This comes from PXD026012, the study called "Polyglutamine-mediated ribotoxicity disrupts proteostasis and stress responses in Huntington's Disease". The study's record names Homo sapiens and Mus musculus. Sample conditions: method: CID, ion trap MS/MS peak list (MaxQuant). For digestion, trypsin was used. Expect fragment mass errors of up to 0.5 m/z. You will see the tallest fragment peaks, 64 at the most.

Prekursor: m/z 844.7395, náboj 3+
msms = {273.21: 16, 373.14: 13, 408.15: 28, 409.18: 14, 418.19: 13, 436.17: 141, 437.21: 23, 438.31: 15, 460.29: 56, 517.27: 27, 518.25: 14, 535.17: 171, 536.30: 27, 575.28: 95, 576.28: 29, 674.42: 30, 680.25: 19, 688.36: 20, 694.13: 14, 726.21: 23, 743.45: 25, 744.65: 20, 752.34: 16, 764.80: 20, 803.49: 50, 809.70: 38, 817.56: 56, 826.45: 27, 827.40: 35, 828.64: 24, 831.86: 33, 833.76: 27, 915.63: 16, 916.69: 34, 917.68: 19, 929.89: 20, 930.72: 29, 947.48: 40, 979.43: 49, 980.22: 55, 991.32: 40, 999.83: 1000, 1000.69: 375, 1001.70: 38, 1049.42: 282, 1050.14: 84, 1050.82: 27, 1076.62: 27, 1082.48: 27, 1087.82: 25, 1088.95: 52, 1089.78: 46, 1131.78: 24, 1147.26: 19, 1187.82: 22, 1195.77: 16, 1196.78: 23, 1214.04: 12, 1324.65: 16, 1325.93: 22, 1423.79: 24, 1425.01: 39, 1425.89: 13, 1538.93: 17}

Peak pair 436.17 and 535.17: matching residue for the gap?
Between the peaks lies a gap of 99.00, matching valine (V), for which the residue mass is 99.07.

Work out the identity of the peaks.
y4 460.29
y5 +D 575.28
y6 +V 674.42
y7 +E 803.49
y18²⁺ 999.83
y19²⁺ +V 1049.42
y21²⁺ +NY 1187.82
b3 +(carb)-DNY 436.17
b4 +V 535.17
b8 947.48
b17²⁺ 979.43
b4-H2O 517.27
b19-H2O²⁺ 1076.62
a3 408.15
b3+i 437.21
b4+i 536.30
y5+i 576.28

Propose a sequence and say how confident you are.
(carb)-DNYVPEVSALDQEIIEVDPDTK [0.85] / none of these [0.15]

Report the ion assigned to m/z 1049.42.
Peak at m/z 1049.42, assigned y19²⁺: the last 19 residues (VPEVSALDQEIIEVDPDTK), charge 2+.

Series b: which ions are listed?
b3, b4, b8 and b17.